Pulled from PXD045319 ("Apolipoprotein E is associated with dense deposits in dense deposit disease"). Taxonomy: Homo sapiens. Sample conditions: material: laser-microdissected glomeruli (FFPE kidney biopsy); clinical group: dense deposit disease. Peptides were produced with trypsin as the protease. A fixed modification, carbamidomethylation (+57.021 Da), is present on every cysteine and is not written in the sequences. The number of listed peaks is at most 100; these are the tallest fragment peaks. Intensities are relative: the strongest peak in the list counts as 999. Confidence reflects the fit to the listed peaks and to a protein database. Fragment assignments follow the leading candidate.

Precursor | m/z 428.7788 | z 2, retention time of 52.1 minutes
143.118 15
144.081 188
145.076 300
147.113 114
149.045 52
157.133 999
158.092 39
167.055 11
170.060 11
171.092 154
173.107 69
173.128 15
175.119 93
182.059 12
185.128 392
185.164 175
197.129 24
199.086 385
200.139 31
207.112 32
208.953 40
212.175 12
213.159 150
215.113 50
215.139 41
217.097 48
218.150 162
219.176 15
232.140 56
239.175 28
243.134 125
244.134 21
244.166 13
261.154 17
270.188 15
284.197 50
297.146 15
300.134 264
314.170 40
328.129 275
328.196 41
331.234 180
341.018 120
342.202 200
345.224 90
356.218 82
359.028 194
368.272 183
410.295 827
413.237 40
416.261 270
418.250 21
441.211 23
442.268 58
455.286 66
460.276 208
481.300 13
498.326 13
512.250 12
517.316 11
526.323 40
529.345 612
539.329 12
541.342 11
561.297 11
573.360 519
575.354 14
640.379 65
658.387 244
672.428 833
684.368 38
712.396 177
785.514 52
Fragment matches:
y1: 147.113
y2: 218.150
y3: 331.234
y4: 460.276
y5: 573.360
y6: 672.428
y7: 785.514
b2: 185.128
b3: 284.197
b5: 526.323
y2-H2O: 200.139
y4-H2O: 442.268
a2: 157.133
a5: 498.326
int(ELA): 314.170
int(VLE): 342.202
int(LEL): 356.218
int(LVLE): 455.286
Ranking:
#1 ALVLELAK (99%)
Elemental formula: C40H73N9O11
Calculated monoisotopic mass: 855.5430 Da
Bonds covered: 7 of 7
Source protein: Inhibin beta E chain (INHBE, P58166)
Species: Homo sapiens
Order taken from the database: none